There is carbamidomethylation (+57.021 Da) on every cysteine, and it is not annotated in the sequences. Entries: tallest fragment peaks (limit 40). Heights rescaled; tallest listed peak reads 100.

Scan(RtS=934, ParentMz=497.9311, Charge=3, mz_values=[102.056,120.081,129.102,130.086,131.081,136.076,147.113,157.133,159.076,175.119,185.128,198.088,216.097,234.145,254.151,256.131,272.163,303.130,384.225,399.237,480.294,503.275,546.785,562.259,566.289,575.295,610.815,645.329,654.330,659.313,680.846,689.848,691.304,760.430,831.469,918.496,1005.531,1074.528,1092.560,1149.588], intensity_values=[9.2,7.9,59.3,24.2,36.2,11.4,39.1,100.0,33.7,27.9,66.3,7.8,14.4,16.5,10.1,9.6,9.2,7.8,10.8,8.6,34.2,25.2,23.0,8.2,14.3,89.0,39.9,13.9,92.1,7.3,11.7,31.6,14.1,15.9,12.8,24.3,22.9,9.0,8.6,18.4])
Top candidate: LASAGSSSATRPTASK - confident, 99%
Elemental formula: C60H106N20O24
Calculated monoisotopic mass: 1490.7689 Da
Precursor error: +1.7 ppm
Backbone bonds with an ion: 11 of 15
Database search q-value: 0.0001
Protein match: Uncharacterized protein (AXG93_4027s1150, A0A176W6P3)
Position in protein: 25-40
Observed mass: 1490.771 Da
Interpreted peaks: 147.11 y1; 234.15 y2; 760.43 y7; 831.47 y8; 918.50 y9; 1005.53 y10; 1092.56 y11; 546.79 y11++; 1149.59 y12; 575.30 y12++; 610.82 y13++; 654.33 y14++; 689.85 y15++; 185.13 b2; 272.16 b3; 129.10 y1-H2O; 130.09 y1-NH3; 566.29 y12-H2O++; 645.33 y14-H2O++; 680.85 y15-H2O++; 254.15 b3-H2O; 157.13 a2; 131.08 internal AS-CO; 159.08 internal AS; 198.09 internal SAG-H2O; 216.10 internal SAG; 303.13 internal SAGS

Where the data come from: The origin of the sample is Marchantia polymorpha. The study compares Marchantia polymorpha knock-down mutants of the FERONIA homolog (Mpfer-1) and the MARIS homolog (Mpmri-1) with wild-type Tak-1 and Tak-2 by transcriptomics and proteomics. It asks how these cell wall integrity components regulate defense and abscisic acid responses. Conditions of this sample: run type: fraction series; material: thallus with rhizoids; pooled conditions: Tak-1, Tak-2, Mpfer-1, Mpmri-1; extract: strong cation exchange fractionation; fraction: SCX fraction 7. Digested with trypsin. For these measurements the instrument was Q Exactive Plus and fragmentation was done by HCD.